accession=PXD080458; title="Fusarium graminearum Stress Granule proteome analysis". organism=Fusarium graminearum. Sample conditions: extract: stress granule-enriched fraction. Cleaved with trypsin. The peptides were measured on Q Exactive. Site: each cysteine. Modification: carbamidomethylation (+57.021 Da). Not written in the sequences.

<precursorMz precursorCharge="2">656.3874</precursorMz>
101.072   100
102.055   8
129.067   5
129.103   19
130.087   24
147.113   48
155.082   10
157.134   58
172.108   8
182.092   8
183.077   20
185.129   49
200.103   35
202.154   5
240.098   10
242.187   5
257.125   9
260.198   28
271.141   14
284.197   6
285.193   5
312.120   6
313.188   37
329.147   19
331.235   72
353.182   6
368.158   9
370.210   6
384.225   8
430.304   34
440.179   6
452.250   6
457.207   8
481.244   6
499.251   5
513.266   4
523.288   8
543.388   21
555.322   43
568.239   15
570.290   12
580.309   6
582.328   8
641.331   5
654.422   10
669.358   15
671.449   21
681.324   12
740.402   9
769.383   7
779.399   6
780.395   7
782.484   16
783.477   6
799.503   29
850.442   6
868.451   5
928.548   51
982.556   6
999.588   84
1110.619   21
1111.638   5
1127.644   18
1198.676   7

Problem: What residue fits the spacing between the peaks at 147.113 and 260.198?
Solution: The gap equals 113.085 and corresponds to leucine or isoleucine (L/I), which has a residue mass of 113.084.

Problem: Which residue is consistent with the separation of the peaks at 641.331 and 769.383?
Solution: The gap equals 128.052 and corresponds to glutamine (Q), which has a residue mass of 128.059.

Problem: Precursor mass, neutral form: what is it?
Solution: 1310.760 Da, obtained as 2 × (m/z − 1.00728).

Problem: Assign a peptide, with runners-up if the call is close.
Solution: LAQAEQQLVALK
Conf.: 99%

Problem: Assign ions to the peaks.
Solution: 101.072 [imm. Q], 102.055 [imm. E], 129.103 [y1-H2O+], 130.087 [y1-NH3+], 147.113 [y1+], 157.134 [a2+], 172.108 [int. AQ-CO], 185.129 [b2+], 200.103 [int. AQ], 242.187 [y2-H2O+], 257.125 [int. QQ], 260.198 [y2+], 271.141 [int. AQA], 284.197 [int. LVA], 285.193 [a3+], 313.188 [b3+], 329.147 [int. QAE], 331.235 [y3+], 370.210 [int. QQL], 384.225 [b4+], 430.304 [y4+], 457.207 [int. QAEQ], 499.251 [int. EQQL], 513.266 [b5+], 543.388 [y5+], 555.322 [y10-H2O++], 641.331 [b6+], 654.422 [y6-NH3+], 671.449 [y6+], 769.383 [b7+], 782.484 [y7-NH3+], 799.503 [y7+], 928.548 [y8+], 982.556 [y9-NH3+], 999.588 [y9+], 1110.619 [y10-NH3+], 1127.644 [y10+], 1198.676 [y11+]

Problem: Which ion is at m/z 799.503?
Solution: The peak at m/z 799.503 comes from y7+, that is, the last 7 residues (QQLVALK), charge 1+.

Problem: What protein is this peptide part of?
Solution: MSP domain-containing protein (FUG_LOCUS34911, A0A4E9EAA2, Gibberella zeae), residues 221 to 232; number of other genes with the same peptide: 1.

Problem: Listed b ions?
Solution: b2, b3, b4, b5, b6 and b7.